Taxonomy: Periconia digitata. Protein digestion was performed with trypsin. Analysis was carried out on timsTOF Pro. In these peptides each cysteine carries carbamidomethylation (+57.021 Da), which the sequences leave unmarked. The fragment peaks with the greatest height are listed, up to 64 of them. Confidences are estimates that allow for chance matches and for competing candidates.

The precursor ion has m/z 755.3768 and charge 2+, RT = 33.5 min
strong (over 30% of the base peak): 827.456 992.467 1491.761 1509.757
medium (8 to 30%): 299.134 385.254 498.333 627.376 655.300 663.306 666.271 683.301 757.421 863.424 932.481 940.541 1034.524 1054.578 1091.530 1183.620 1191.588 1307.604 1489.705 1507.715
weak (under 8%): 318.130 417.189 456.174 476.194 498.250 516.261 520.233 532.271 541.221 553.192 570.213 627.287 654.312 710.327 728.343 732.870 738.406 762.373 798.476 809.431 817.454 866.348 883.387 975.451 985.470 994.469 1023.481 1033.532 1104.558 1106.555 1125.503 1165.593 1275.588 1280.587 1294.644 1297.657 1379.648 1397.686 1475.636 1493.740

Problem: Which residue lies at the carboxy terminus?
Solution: R, that is, arginine.

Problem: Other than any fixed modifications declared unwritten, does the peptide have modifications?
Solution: No modification to report.

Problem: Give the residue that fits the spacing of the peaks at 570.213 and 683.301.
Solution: The interval measures 113.088 and matches leucine or isoleucine (L/I), residue mass 113.084.

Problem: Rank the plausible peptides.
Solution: YYENLAEELPLR
P(correct): 0.99

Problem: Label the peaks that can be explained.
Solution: precursor 1509.757; y(7) 827.456; b(5) 683.301; y(10) 1183.620; y(3) 385.254; y(9) 1054.578; y(5) 627.376; a(5) 655.300; y(8) 940.541; y(4) 498.333; a(2) 299.134; b(5)-17 666.271; b(9) 1125.503; b(3) 456.174; b(4)-17 553.192; b(4) 570.213; b(7) 883.387; y(10)-18 1165.593; b(7)-17 866.348; internal YENL 520.233; y(7)-18 809.431; y(6)-18 738.406
Probable co-eluting peptide: TDTSATDALDLMVR [z=2] - b(3) 318.130; b(5) 476.194; y(7) 817.454; y(8) 932.481; y(9) 1033.532; y(10) 1104.558; y(11) 1191.588